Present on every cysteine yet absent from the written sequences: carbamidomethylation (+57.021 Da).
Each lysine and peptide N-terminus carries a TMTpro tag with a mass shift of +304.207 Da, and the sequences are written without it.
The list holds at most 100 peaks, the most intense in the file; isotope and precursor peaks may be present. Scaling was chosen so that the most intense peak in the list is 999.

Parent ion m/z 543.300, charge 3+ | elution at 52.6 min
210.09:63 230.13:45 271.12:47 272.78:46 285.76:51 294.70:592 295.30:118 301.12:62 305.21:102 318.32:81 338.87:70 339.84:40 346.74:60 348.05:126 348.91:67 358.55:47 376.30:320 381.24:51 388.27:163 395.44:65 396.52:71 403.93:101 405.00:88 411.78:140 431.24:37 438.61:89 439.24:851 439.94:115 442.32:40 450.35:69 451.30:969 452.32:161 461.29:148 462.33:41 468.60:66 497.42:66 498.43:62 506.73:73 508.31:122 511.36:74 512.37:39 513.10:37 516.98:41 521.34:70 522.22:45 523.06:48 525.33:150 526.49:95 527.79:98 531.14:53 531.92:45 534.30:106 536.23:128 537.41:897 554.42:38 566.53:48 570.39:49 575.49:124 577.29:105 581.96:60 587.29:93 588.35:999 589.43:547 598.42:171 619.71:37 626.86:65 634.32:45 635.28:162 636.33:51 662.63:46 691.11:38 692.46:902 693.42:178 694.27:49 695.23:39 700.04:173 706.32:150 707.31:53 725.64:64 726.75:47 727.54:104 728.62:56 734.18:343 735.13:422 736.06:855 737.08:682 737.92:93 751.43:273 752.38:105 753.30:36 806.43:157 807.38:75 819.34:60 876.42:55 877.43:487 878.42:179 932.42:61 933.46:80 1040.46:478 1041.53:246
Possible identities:
1. ACVGNAYHK | near certain
PTMs: only the fixed ones
Chemical formula: C59[13C]14H116N16[15N]4O19S
Share of listed intensity explained: 53%
Protein: Nuclear pore complex protein Nup50 (NUP50, Q9UKX7)
Species: Homo sapiens
Order not shown by the fragments: none
Identified fragments: 294.70 [y2++]; 318.32 [b3++]; 376.30 [b1+ or y3++]; 403.93 [b5++]; 411.78 [y4++]; 439.24 [b6++]; 451.30 [y1+]; 452.32 [y1+ M+1]; 497.42 [y6++]; 508.31 [a2+]; 536.23 [b2+]; 537.41 [prec-H2O+++]; 570.39 [y2-H2O+]; 588.35 [y2+]; 626.86 [y8++]; 635.28 [b3+]; 636.33 [b3+ M+1]; 692.46 [b4+]; 693.42 [b4+ M+1]; 751.43 [y3+]; 752.38 [y3+ M+1]; 806.43 [b5+]; 807.38 [b5+ M+1]; 877.43 [b6+]; 878.42 [b6+ M+1]; 1040.46 [b7+]; 1041.53 [b7+ M+1]

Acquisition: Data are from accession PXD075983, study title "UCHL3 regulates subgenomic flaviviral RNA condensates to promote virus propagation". The biological material was derived from Homo sapiens. Recorded for this sample: strain: HEK293; material: streptavidin pulldown of cell lysate; extract: biotinylated proteins (BASU proximity labelling, streptavidin enrichment); mixed conditions: ZIKV sfRNA-BoxB or control RNA motif, Zika virus or mock infection. Digestion protease: trypsin. Note that the data were acquired on Q Exactive HF with CID fragmentation. Low-resolution MS/MS; allow 0.5 m/z on fragment masses.